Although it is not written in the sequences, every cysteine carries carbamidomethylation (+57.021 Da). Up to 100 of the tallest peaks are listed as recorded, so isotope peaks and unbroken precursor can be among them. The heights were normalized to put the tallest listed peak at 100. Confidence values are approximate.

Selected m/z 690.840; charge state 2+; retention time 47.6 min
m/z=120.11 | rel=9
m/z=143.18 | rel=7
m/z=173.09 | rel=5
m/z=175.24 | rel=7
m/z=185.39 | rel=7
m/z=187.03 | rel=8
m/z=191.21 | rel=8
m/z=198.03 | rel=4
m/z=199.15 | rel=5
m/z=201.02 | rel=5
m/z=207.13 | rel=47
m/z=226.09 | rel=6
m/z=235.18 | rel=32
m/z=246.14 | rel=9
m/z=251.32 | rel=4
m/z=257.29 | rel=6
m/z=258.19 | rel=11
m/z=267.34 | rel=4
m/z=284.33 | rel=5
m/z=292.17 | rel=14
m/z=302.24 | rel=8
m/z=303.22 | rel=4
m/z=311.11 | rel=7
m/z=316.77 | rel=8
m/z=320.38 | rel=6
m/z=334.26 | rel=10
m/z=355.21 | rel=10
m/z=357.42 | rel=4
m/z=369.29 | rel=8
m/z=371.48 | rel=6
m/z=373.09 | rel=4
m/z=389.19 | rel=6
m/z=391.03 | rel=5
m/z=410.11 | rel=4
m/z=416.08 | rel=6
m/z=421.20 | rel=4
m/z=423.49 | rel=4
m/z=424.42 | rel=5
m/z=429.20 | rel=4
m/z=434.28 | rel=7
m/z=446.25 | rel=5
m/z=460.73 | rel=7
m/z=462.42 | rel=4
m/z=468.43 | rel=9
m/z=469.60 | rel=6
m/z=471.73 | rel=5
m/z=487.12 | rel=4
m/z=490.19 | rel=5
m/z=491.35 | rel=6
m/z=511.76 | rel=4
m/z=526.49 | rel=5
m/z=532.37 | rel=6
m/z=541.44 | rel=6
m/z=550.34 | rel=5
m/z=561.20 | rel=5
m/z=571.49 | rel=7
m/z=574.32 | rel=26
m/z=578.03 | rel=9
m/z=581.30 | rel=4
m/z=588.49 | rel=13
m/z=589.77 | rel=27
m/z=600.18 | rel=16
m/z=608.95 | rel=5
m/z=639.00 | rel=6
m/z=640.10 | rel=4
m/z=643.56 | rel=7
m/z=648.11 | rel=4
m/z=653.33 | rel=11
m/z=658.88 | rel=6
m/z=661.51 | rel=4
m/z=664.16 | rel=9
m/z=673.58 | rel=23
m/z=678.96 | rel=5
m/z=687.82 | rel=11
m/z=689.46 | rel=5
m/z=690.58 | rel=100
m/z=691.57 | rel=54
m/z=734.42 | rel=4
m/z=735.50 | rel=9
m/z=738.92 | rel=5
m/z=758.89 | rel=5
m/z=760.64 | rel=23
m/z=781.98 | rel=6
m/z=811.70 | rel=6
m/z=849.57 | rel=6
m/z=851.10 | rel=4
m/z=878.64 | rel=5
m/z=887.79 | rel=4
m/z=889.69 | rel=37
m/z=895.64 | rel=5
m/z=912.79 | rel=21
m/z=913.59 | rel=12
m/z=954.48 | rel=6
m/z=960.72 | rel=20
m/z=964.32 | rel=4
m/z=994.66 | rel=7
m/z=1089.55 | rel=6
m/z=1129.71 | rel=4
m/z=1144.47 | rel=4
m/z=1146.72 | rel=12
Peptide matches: {"SFGEAESVNTLAR": "near certain"}
Theoretical neutral mass: 1379.6681 Da
Explained intensity: 28%
Residues whose order the peaks leave open: S1-F2, N9-L11
Assignments: 175.24 y1+, 246.14 y2+, 574.32 y5+, 673.58 y6+, 760.64 y7+, 889.69 y8+, 960.72 y9+, 1089.55 y10+, 1146.72 y11+, 235.18 b2+, 292.17 b3+, 421.20 b4+, 207.13 a2+, 120.11 imm(F)

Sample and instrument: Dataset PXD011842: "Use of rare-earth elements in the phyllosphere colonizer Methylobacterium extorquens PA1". The sample originates from Methylorubrum extorquens PA1. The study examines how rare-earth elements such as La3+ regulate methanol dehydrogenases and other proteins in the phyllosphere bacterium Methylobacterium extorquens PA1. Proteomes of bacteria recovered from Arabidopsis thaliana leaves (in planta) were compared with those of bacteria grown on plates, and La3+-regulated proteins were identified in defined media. Digestion protease: trypsin. Fragmentation was carried out by HCD, with Orbitrap Fusion as the instrument. Expect fragment mass errors of up to 0.5 m/z.